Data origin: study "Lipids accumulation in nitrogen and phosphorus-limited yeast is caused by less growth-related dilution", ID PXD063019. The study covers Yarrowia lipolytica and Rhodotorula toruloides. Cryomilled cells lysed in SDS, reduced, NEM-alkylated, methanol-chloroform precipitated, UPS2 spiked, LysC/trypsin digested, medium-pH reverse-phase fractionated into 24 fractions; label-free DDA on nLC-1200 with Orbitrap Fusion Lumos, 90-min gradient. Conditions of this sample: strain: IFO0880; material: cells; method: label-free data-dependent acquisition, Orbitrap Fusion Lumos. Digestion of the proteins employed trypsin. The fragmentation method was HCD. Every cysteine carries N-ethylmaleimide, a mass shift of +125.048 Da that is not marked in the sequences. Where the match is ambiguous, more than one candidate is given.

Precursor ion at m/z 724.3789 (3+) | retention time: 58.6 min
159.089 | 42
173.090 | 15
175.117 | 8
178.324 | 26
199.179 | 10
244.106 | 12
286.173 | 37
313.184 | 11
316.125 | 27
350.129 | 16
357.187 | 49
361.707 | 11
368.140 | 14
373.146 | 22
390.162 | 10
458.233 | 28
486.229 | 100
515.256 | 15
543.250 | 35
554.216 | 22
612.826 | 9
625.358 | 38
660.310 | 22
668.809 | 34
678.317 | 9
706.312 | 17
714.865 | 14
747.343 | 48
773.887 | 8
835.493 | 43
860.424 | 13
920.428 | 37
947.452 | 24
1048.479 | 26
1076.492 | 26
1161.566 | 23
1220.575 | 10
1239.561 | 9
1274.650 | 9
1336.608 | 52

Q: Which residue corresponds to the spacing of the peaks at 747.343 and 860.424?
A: The spacing comes out at 113.081. That corresponds to leucine or isoleucine (L/I), residue mass 113.084.

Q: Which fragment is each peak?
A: 175.117 is y1+ +R | 660.310 is y5+ | 747.343 is y6+ +S | 860.424 is y7+ +L | 947.452 is y8+ +S | 1076.492 is y9+ +E | 1239.561 is y10+ +Y | 1336.608 is y11+ +P | 668.809 is y11++ | 773.887 is y13++ +PL | 313.184 is b3+ +KPS | 625.358 is b6+ +AIQ | 361.707 is b7++ +P | 835.493 is b8+ +L | 612.826 is b11++ +PYE | 390.162 is int. PYE

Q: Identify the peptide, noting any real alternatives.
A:
1) KPSAIQPLPYESLSSFNHR (near certain, 99%)

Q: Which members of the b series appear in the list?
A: b3, b6, b7, b8 and b11.

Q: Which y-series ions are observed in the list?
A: y1, y5, y6, y7, y8, y9, y10, y11 and y13.

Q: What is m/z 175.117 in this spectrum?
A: Assignment for m/z 175.117: y1+, i.e. the last residue (R), charge 1+.

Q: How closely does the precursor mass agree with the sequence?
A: Taking 724.3796 as the calculated m/z, the error equals -1.0 ppm.